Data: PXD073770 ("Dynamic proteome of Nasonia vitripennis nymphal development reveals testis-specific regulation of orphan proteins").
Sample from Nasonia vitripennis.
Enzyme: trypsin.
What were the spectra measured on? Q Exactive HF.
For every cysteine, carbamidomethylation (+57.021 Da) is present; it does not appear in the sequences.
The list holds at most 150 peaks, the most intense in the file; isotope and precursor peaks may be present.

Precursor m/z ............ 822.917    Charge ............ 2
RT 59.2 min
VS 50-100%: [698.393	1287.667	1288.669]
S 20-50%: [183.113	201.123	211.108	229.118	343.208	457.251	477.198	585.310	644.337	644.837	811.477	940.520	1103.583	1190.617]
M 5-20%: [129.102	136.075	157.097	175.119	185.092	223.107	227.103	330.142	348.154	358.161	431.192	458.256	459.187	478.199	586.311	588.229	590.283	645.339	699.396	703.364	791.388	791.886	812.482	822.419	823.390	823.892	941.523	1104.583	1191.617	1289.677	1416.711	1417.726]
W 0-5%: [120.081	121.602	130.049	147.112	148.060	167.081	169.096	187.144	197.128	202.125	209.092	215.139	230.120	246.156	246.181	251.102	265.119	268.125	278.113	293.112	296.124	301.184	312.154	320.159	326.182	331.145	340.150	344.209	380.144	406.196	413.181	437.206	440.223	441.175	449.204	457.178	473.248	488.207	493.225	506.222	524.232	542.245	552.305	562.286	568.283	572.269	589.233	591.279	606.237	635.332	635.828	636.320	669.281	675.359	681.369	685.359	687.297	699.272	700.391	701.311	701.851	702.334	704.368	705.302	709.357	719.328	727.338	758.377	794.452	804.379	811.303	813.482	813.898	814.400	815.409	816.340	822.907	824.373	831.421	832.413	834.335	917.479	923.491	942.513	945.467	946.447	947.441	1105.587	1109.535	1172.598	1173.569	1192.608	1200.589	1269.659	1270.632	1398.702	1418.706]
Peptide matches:
* EVEPSYEILQNPAR (prob. 99%)
Chemical formula: C72H113N19O25; Calculated monoisotopic mass: 1643.8155 Da; Share of listed intensity explained: 80%; Bonds covered: 12 of 13; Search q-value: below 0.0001; Taxon: Nasonia vitripennis; Measured neutral mass: 1643.819 Da; Order not fixed by the main ion series: E1-V2
Fragment ions: immonium Y at 136.08, internal PS-CO at 157.10, internal PS-H2O at 167.08, internal PA at 169.10, y1 at 175.12, internal PS at 185.09, a2 at 201.12, a2 isotope at 202.13, internal EP-H2O at 209.09, b2-H2O at 211.11, internal SY-CO at 223.11, internal EP at 227.10, b2 at 229.12, b2 isotope at 230.12, y2 at 246.16, internal SY at 251.10, internal YE-CO at 265.12, internal YE at 293.11, y3-NH3 at 326.18, internal PSY-H2O at 330.14, internal PSY-H2O isotope at 331.15, b3-H2O at 340.15, y3 at 343.21, y3 isotope at 344.21, internal PSY at 348.15, b3 at 358.16, internal SYE at 380.14, internal YEI at 406.20, b4-H2O at 437.21, y4-NH3 at 440.22, y4 at 457.25, y4 isotope at 458.26, internal EPSY at 477.20, internal EPSY isotope at 478.20, internal SYEI at 493.23, b5-H2O at 524.23, b5 at 542.25, y5-NH3 at 568.28, y5 at 585.31, y5 isotope at 586.31, internal PSYEI at 590.28, y11-H2O++ at 635.33, y11-NH3++ at 635.83, y11++ at 644.34, y11++ isotope at 644.84, y11++ 2nd isotope at 645.34, y6-NH3 at 681.37, b6-H2O at 687.30, y6 at 698.39, y6 isotope at 699.40, internal PSYEIL at 703.36, internal PSYEIL isotope at 704.37, b6 at 705.30, y7-NH3 at 794.45, y7 at 811.48, y7 isotope at 812.48, y7 2nd isotope at 813.48, b7-H2O at 816.34, y8-NH3 at 923.49, y8 at 940.52, y8 isotope at 941.52, b8 at 947.44, y9 at 1103.58, y9 isotope at 1104.58, y9 2nd isotope at 1105.59, y10-H2O at 1172.60, y10 at 1190.62, y10 isotope at 1191.62, y11-H2O at 1269.66, y11-NH3 at 1270.63, y11 at 1287.67, y11 isotope at 1288.67, y11 2nd isotope at 1289.68, y12-H2O at 1398.70, y12 at 1416.71, y12 isotope at 1417.73